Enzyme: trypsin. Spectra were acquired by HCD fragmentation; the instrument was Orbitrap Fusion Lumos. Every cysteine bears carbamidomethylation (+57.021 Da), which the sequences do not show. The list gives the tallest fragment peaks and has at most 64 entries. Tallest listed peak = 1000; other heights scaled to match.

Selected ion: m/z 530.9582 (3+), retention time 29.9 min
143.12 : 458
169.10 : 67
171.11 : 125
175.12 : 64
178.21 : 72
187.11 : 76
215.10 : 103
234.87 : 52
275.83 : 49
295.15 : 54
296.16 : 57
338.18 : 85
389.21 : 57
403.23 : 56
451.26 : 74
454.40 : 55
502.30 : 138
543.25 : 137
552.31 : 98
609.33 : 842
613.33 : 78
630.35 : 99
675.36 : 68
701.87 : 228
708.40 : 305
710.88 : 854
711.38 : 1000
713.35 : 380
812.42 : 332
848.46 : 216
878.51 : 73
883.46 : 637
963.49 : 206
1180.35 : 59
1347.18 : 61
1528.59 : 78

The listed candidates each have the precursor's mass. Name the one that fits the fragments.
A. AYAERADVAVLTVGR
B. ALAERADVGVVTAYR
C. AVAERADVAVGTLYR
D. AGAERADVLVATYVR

It is C, AVAERADVAVGTLYR. Matched b and y ions by option: 1 for A, 5 for B, 13 for C and 4 for D.

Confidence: 99%
Peaks accounted for: y1 (175.12) | y2 (338.18) | y3 (451.26) | y4 (552.31) | y5 (609.33) | y6 (708.40) | y8 (878.51) | y12^2 (675.36) | y13^2 (710.88) | b2 (171.11) | b7 (713.35) | b8 (812.42) | b9 (883.46) | y5-H2O^2 (296.16) | y13-H2O^2 (701.87) | a2 (143.12) | internal DV-CO (187.11) | internal DV (215.10) | y13^2 iso1 (711.38)